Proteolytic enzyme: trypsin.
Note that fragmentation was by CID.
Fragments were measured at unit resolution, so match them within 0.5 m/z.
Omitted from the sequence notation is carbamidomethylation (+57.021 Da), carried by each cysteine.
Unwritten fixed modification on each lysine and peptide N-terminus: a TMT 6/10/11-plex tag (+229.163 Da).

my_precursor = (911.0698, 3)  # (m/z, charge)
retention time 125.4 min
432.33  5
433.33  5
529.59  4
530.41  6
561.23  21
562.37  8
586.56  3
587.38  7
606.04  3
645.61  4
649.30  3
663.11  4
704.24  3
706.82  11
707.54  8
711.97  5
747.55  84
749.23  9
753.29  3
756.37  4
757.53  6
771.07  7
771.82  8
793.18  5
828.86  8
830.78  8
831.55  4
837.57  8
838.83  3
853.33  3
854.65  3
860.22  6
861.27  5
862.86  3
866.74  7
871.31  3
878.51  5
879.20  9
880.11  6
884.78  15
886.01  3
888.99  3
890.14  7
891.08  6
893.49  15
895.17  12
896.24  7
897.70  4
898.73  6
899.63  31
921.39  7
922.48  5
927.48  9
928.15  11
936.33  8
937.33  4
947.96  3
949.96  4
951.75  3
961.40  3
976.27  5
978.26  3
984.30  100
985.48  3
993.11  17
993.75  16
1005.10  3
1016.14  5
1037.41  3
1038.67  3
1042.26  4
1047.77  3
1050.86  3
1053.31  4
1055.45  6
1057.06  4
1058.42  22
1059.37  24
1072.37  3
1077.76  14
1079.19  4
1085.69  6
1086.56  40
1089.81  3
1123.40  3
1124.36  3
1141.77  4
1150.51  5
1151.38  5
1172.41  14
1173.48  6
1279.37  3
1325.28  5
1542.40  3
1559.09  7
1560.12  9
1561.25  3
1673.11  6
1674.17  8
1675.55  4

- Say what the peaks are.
  - 432.33: y3
- 561.23: y4
- 747.55: y5
- 1058.42: y8
- 1172.41: y9
- 793.18: b5
- 921.39: b6
- 1123.40: b8
- 706.82: b11²⁺
- 837.57: b13²⁺
- 993.11: b16²⁺
- 927.48: b15-H2O²⁺
- 984.30: b16-H2O²⁺
- 893.49: a6
- 562.37: y4 M+1
- 1173.48: y9 M+1

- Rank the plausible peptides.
  1) GDEDFQSDSDSFNPTLWEEQR (99%)